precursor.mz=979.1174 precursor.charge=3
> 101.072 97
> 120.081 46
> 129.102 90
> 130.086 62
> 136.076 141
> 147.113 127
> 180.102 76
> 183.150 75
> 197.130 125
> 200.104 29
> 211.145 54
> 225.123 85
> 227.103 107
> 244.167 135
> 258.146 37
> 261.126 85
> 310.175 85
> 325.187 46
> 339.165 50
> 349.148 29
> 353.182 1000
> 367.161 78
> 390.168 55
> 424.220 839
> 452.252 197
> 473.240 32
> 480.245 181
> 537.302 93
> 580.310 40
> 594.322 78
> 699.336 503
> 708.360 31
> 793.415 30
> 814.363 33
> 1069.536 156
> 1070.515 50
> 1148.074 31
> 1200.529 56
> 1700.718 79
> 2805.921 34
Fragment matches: 147.113 y1 | 310.175 y2 | 473.240 y3 | 699.336 y5 | 814.363 y6 | 225.123 b2 | 353.182 b3 | 424.220 b4 | 537.302 b5 | 594.322 b6 | 129.102 y1-H2O | 130.086 y1-NH3 | 197.130 a2 | 325.187 a3 | 200.104 internal-QA | 227.103 internal-PE | 390.168 internal-PEY | 101.072 immonium Q | 120.081 immonium F | 136.076 immonium Y
Best hit: [Gln->pyro-Glu]-QIQALGFSYDWDREINTTDPEYYK, probability 90%
Calculated mass: 2934.3348 Da
Cleavages seen: 10 of 23
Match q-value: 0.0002
Source protein: Leucine--tRNA ligase (leuS, P36430)

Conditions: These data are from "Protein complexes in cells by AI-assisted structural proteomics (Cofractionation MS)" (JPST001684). Organism: Bacillus subtilis subsp. subtilis str. 168. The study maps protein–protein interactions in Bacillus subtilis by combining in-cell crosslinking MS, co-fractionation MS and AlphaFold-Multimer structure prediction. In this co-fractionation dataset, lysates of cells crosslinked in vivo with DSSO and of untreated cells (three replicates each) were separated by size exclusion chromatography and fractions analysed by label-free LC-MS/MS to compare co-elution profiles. Sample conditions: strain: 168. Digested with trypsin. Instrument | Q Exactive.